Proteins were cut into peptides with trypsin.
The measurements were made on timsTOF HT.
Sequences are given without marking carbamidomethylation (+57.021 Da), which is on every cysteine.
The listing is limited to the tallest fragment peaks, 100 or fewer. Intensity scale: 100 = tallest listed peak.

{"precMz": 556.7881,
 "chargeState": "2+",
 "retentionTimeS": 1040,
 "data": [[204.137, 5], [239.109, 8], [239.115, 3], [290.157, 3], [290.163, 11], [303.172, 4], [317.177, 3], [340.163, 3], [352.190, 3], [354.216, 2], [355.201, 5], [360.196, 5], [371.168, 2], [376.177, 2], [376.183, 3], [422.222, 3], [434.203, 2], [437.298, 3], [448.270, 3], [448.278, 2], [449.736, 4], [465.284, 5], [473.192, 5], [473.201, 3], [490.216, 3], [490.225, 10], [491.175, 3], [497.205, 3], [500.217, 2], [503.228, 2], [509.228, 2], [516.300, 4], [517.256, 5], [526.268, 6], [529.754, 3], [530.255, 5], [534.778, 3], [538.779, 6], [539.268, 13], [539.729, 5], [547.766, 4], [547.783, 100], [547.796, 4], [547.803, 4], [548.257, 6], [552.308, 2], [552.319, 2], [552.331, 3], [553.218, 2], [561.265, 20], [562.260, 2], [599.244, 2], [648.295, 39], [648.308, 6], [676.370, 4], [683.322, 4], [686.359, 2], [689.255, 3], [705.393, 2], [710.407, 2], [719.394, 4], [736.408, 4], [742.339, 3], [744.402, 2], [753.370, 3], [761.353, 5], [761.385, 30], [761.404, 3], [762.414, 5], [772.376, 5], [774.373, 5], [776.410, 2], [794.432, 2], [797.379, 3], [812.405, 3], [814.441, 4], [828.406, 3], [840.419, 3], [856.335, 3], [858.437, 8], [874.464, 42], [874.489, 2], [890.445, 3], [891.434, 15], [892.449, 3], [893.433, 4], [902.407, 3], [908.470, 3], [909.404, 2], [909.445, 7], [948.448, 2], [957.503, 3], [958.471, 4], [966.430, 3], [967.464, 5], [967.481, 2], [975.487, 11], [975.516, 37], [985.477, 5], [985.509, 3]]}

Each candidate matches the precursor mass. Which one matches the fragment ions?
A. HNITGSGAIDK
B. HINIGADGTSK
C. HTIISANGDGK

C, peptide HTIISANGDGK. Matched ions (b and y): 1 for A, 1 for B and 12 for C.

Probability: 99%
Peak identities: 547.783 = precursor-H2O++, 874.464 = y9, 648.295 = y7, 975.516 = y10, 761.385 = y8, 561.265 = y6, 891.434 = b9-H2O, 490.225 = y5, 909.445 = b9, 465.284 = b4, 360.196 = b7-H2O++, 204.137 = y2, 719.394 = b7-H2O, 303.172 = b6-H2O++, 376.183 = y4, 239.115 = b2, 957.503 = y10-H2O, 473.201 = y5-NH3, 552.319 = b5, 776.410 = b8-H2O, 948.448 = b10-H2O